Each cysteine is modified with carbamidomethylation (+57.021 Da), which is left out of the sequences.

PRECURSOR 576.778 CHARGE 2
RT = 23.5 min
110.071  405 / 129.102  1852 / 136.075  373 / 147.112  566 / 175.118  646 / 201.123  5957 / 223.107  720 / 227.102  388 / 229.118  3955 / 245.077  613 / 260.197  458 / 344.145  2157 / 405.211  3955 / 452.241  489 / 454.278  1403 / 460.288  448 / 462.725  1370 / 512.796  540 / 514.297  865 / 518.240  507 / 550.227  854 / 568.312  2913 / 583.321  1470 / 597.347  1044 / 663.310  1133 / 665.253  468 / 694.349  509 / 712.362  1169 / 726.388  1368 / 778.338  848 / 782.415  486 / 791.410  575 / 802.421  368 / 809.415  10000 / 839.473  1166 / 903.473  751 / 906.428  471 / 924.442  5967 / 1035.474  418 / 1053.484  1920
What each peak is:
m/z 809.415: y7
m/z 924.442: y8
m/z 201.123: a2
m/z 229.118: b2
m/z 405.211: y7^2
m/z 344.145: b3
m/z 1053.484: y9
m/z 129.102: y1-18
m/z 583.321: y5
m/z 454.278: y4
m/z 462.725: y8^2
m/z 712.362: y6
m/z 663.310: internal PEEGHL
m/z 550.227: internal PEEGH
m/z 245.077: internal ED
m/z 791.410: y7-18
m/z 147.112: y1
m/z 694.349: y6-18
m/z 518.240: y9-18^2
m/z 906.428: y8-18
m/z 260.197: y2
m/z 1035.474: y9-18
m/z 110.071: imm(H)
m/z 227.102: internal PE
Peptide call: VEDPEEGHLK (almost certain, 99%)
Chemical formula: C49H77N13O19 | Explained intensity: 78% | Bonds covered: 8 of 9 | Measured neutral mass: 1151.541 Da | Order not shown by the fragments: G7-H8

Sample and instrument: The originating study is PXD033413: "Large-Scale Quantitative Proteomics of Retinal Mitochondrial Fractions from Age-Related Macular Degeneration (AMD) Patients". The specimen is from Homo sapiens. Experimental condition: material: retinal pigment epithelium, organelle-enriched fraction; clinical group: no AMD (Minnesota Grading System stage 1). Protease for the digest: trypsin. The spectra were recorded on Orbitrap Fusion Lumos.